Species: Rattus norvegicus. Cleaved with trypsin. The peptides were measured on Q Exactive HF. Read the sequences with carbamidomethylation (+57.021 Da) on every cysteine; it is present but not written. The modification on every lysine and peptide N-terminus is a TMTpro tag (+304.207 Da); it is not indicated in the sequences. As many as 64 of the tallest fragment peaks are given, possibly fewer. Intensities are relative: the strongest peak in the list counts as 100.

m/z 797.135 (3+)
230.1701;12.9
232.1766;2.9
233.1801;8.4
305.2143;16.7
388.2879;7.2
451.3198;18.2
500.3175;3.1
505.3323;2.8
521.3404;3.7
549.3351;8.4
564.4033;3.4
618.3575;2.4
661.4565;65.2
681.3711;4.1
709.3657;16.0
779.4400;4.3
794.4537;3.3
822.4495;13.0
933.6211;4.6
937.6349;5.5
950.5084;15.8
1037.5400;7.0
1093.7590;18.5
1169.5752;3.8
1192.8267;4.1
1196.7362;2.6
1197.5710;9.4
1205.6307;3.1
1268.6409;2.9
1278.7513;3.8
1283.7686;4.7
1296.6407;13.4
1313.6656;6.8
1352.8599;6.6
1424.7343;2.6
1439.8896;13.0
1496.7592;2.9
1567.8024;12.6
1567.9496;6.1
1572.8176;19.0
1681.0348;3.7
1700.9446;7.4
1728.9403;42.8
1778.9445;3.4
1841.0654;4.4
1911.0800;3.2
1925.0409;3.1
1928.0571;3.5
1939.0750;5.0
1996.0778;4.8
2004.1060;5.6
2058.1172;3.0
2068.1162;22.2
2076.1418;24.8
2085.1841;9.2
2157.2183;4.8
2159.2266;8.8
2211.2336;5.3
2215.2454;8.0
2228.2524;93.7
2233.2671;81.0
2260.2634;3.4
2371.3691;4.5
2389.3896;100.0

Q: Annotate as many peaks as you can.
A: 451.3198 = y(1), 564.4033 = y(2), 661.4565 = y(3), 1093.7590 = y(4), 1192.8267 = y(5), 1352.8599 = y(6), 1439.8896 = y(7), 1567.9496 = y(8), 1681.0348 = y(9), 1841.0654 = y(10), 549.3351 = b(2), 709.3657 = b(3), 822.4495 = b(4), 950.5084 = b(5), 1037.5400 = b(6), 1197.5710 = b(7), 1296.6407 = b(8), 1728.9403 = b(9), 1939.0750 = b(11), 521.3404 = a(2), 681.3711 = a(3), 794.4537 = a(4), 1169.5752 = a(7), 1268.6409 = a(8), 1700.9446 = a(9), 1911.0800 = a(11), 2389.3896 = prec, 779.4400 = int(SCVK), 305.2143 = tag ion

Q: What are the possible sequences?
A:
- PFCLQSCVKPLK, 0.99

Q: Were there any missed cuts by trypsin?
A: No site was missed.

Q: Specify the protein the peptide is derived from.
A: Glutaminase kidney isoform, mitochondrial (Gls, P13264), residues 286 to 297.